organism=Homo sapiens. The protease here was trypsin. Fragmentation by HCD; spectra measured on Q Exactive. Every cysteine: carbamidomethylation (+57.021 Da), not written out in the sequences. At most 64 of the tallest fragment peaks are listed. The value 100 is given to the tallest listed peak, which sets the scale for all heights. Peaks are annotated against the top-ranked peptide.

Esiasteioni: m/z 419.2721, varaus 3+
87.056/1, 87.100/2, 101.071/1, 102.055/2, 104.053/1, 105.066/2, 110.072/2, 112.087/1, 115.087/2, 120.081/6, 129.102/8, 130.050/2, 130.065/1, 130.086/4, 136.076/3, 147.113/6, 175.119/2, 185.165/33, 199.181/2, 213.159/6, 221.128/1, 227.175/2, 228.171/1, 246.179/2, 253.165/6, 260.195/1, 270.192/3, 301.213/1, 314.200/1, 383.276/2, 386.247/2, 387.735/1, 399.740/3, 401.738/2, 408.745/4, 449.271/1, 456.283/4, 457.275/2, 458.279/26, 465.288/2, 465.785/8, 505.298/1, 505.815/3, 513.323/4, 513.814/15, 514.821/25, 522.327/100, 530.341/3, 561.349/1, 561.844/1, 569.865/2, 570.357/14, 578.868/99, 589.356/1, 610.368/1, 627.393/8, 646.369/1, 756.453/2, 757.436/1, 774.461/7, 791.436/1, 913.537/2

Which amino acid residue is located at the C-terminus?
Lysine, symbol K.

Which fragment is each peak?
y1 +K 147.113, y2 +V 246.179, y4 +QR 530.341, y5 +P 627.393, y5++ 314.200, y6 +F 774.461, y6++ 387.735, y7++ +R 465.785, y8++ +L 522.327, y9++ +L 578.868, y9+++ 386.247, b2 +VL 213.159, b8++ 505.815, y1-H2O 129.102, y1-NH3 130.086, y2-H2O 228.171, y5-NH3 610.368, y6-NH3 757.436, y7-NH3 913.537, y7-NH3++ 457.275, y8-NH3++ 513.814, y9-NH3++ 570.357, a2 185.165, LL-CO internal 199.181, LL internal 227.175, LR internal 270.192, LLR internal 383.276, immonium Q 101.071, immonium R-NH3 112.087, immonium F 120.081

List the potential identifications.
#1 VLLRFPQRVK [confident, 99%]